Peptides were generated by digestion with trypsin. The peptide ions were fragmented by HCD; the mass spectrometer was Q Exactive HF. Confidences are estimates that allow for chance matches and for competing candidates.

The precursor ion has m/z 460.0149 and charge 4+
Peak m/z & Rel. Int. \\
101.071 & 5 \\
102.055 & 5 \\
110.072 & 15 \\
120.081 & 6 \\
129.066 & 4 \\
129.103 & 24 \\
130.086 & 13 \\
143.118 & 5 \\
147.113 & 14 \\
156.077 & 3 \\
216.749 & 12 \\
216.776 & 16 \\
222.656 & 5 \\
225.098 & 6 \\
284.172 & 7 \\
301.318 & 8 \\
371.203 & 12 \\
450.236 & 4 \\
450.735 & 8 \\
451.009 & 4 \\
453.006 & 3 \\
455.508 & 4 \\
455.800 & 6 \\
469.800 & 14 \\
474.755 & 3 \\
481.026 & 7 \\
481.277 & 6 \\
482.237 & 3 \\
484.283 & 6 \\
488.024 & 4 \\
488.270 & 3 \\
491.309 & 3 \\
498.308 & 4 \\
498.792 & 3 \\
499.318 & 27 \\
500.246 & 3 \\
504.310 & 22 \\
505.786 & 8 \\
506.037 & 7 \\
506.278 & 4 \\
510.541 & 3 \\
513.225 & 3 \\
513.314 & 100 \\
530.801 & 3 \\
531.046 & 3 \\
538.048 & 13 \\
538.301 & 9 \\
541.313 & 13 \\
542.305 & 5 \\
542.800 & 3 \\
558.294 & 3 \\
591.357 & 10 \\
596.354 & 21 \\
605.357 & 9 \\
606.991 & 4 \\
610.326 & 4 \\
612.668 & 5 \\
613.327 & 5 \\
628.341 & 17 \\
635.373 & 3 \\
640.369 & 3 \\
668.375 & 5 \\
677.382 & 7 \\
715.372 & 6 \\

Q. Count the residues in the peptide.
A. Residues: 17.

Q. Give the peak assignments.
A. 147.113 y1; 284.172 y2; 371.203 y3; 484.283 y4; 541.313 y5; 628.341 y6; 715.372 y7; 450.236 y9^2; 469.800 b8^2; 513.314 b9^2; 605.357 b11^2; 677.382 b13^2; 129.103 y1-18; 130.086 y1-17; 610.326 y6-18; 504.310 b9-18^2; 596.354 b11-18^2; 668.375 b13-18^2; 455.508 precursor-18^4; 225.098 SH internal; 101.071 immonium Q; 110.072 immonium H

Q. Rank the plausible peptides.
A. LLRRQVTASPSSGLSHK [secure]

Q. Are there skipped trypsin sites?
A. After R3 and R4; 2 in total.

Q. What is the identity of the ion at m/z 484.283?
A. The peak at m/z 484.283 is assigned to y4, which represents the last 4 residues (LSHK), charge 1+.

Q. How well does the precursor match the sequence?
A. The m/z calculates to 460.0155, so the error is -1.4 ppm.